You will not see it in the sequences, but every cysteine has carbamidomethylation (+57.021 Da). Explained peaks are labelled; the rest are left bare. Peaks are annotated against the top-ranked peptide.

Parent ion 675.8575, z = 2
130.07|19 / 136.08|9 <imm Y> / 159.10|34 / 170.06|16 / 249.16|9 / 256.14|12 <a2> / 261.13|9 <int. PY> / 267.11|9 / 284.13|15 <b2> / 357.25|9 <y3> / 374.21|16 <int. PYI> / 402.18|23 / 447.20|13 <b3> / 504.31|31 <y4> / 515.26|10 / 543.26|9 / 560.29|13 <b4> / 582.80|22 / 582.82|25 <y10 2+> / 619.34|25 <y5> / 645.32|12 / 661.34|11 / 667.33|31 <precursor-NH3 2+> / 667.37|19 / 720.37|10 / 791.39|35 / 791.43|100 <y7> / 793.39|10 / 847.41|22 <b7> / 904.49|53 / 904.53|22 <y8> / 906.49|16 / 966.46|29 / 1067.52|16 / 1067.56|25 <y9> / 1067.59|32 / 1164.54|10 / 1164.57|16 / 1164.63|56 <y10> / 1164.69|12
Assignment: WPYIATDFPLK (firm)
Modified residues: none
Elemental formula: C68H95N13O16
Precursor error: -1.1 ppm
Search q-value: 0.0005
Protein match: Peptidase M60 domain-containing protein (X801_06948, A0A1S8WRW9)
Protein positions: 508-518
Taxon: Opisthorchis viverrini
Precursor neutral mass: 1349.700 Da

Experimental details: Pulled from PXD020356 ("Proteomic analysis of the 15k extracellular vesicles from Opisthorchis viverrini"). Sample from Opisthorchis viverrini. The study characterises the proteome of the larger extracellular vesicles (microvesicles pelleting at 15,000 g) released by the liver fluke Opisthorchis viverrini. Vesicles were split into surface-exposed peptides, luminal cargo and membrane-associated proteins, and each fraction was analysed by LC-MS/MS. Sample conditions: material: extracellular vesicles pelleting at 15,000 g (microvesicles); extract: EV cargo (luminal) proteins. The digest was prepared with trypsin. Analysis was carried out on TripleTOF 6600.